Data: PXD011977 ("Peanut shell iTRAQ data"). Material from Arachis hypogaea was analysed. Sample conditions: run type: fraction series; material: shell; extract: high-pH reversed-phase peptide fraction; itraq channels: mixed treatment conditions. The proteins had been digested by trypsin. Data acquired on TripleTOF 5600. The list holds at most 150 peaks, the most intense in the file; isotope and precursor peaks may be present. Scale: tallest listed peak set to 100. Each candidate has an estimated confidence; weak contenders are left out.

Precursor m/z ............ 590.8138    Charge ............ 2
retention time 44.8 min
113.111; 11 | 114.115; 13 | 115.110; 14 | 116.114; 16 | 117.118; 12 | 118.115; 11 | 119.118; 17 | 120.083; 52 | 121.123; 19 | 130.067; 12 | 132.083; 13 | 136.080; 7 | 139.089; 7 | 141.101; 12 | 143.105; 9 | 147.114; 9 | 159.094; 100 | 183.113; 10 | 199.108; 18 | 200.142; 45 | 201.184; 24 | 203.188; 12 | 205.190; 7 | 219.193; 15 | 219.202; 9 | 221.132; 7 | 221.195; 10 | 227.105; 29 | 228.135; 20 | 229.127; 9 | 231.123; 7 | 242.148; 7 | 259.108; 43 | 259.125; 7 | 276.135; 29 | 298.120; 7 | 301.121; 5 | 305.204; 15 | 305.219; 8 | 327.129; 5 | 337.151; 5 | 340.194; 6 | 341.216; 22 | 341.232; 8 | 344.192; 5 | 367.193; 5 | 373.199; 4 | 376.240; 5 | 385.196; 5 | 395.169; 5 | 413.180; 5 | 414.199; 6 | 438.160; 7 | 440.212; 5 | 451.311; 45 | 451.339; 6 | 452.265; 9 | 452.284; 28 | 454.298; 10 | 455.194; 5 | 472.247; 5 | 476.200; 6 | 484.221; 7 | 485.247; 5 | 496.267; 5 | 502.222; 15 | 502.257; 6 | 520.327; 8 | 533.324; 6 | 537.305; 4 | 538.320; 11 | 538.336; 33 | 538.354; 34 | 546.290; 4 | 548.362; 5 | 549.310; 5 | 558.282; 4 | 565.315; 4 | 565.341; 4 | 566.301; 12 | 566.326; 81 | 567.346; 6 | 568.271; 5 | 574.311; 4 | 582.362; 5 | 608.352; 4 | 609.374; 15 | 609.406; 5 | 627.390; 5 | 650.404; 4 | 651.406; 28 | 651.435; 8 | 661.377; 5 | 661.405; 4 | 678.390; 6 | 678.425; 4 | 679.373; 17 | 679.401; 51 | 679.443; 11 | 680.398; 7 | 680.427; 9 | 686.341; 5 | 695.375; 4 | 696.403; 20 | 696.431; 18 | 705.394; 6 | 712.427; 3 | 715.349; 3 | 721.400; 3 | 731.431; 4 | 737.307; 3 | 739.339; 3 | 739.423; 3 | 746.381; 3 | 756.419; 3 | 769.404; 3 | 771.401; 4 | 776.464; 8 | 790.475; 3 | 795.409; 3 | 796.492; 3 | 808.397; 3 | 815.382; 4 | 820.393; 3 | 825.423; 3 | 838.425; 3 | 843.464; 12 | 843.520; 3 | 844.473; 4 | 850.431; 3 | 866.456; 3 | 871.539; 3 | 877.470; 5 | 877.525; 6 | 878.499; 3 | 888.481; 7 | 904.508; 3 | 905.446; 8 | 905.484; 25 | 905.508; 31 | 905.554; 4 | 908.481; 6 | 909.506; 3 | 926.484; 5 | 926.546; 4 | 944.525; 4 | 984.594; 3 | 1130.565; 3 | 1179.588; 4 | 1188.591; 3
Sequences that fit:
- [+304.2054]-FNIPEWA - probable
Modifications: an iTRAQ 8-plex tag on the N-terminus
Theoretical neutral mass: 1179.6231 Da
Explained intensity: 27%
Source protein: Uncharacterized protein (Ahy_B05g074259, A0A444YYC7)
Species: Arachis hypogaea
Measured neutral mass: 1179.613 Da
Peptide ends: one end was not made by the enzyme
Identified fragments:
  113.11 tag reporter
  114.12 tag reporter
  115.11 tag reporter
  116.11 tag reporter
  117.12 tag reporter
  118.12 tag reporter
  119.12 tag reporter
  121.12 tag reporter
  159.09 immonium W
  276.14 y2
  452.28 b1
  484.22 y4-H2O
  538.34 a2
  566.33 b2
  661.41 b3-H2O
  776.46 b4
  888.48 b5-NH3
  905.51 b5